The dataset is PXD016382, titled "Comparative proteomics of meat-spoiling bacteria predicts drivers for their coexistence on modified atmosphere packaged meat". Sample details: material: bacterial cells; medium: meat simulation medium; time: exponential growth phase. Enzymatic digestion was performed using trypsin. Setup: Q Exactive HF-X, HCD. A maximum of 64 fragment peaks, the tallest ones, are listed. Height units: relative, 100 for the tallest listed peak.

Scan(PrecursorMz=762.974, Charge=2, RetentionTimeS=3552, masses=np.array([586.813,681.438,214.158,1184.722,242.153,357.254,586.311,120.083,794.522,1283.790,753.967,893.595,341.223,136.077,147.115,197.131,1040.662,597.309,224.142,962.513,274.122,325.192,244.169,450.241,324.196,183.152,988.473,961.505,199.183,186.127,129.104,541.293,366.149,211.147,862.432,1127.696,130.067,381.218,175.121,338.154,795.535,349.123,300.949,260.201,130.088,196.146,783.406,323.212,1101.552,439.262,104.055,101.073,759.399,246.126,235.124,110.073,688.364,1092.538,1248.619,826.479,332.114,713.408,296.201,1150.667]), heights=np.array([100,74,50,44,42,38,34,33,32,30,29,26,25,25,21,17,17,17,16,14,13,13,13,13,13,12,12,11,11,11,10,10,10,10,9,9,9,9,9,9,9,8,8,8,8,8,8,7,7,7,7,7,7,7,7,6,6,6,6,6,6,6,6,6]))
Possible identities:
1. QLVGSFVLPVQPIK 99%
Modifications: none
Formula: C73H121N17O18
Calculated monoisotopic mass: 1523.9076 Da
Matched intensity: 57%
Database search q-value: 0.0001
Stretches of unproven order: Q1-L2, P9-Q11
Assigned peaks: a1 (101.07) | imm F (120.08) | y1-H2O (129.10) | y1-NH3 (130.09) | y1 (147.12) | internal LP-CO (183.15) | internal PV (197.13) | internal LP (211.15) | a2 (214.16) | b2-H2O (224.14) | b2 (242.15) | y2 (260.20) | b3-H2O (323.21) | b3-NH3 (324.20) | internal PVQ (325.19) | b3 (341.22) | y3 (357.25) | b4-NH3 (381.22) | y6 (681.44) | b7-H2O (713.41) | precursor-H2O++ (753.97) | y7 (794.52) | y8 (893.60) | y9 (1040.66) | y10 (1127.70) | b11-H2O (1150.67) | y11 (1184.72) | y12 (1283.79)